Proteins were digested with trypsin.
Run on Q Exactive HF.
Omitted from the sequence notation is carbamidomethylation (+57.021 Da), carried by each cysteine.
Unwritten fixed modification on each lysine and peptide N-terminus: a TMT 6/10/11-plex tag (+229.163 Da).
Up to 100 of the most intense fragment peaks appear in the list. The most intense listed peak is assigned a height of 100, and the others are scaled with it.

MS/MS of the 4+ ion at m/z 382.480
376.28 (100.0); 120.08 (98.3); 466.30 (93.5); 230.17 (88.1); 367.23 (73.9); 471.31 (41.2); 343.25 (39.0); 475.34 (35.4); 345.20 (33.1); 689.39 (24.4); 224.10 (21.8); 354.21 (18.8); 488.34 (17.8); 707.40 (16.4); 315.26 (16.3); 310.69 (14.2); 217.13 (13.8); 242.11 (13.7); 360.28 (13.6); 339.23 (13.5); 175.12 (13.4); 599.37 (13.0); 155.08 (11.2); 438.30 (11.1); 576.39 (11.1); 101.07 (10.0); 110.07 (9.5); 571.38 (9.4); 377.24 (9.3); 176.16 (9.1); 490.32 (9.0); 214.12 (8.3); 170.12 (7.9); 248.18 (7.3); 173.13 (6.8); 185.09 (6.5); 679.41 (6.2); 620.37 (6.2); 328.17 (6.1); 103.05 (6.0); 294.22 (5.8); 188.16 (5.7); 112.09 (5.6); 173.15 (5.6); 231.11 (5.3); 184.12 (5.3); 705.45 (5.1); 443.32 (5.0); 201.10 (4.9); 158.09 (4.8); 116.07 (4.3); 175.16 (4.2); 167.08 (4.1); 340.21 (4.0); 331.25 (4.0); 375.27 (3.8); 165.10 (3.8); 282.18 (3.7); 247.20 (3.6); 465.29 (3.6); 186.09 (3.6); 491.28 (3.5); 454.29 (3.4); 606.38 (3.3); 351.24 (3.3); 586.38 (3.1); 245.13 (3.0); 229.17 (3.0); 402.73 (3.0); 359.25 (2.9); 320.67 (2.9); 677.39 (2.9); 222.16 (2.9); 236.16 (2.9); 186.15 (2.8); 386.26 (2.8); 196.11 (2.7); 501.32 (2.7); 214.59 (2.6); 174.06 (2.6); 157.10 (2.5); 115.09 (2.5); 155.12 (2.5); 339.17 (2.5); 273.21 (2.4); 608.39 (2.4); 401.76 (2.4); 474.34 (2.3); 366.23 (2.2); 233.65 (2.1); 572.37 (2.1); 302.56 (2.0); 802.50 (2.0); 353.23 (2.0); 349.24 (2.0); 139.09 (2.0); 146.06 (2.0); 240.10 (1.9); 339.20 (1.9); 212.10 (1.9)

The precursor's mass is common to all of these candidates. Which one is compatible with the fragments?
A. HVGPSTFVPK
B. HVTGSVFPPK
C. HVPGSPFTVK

C.

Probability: 0.90
Peak labels: y(1) (376.28) | y(2) (475.34) | y(3) (576.39) | b(1) (367.23) | b(1)++ (184.12) | b(2) (466.30) | b(2)++ (233.65) | b(3)++ (282.18) | b(4) (620.37) | b(4)++ (310.69) | b(5) (707.40) | b(5)++ (354.21) | b(6)++ (402.73) | y(1)-NH3 (359.25) | y(4)-H2O (705.45) | y(4)-H2O++ (353.23) | y(5)-H2O (802.50) | y(5)-H2O++ (401.76) | b(5)-H2O (689.39) | b(5)-H2O++ (345.20) | a(1) (339.23) | a(2) (438.30) | a(5) (679.41) | int(PG) (155.08) | int(SP-CO) (157.10) | int(SP-H2O) (167.08) | int(SP) (185.09) | int(PF-CO) (217.13) | int(PGS-H2O) (224.10) | int(PGS) (242.11) | int(PF) (245.13) | int(PGSP) (339.17) | immonium H (110.07) | immonium F (120.08) | cleaved tag (230.17)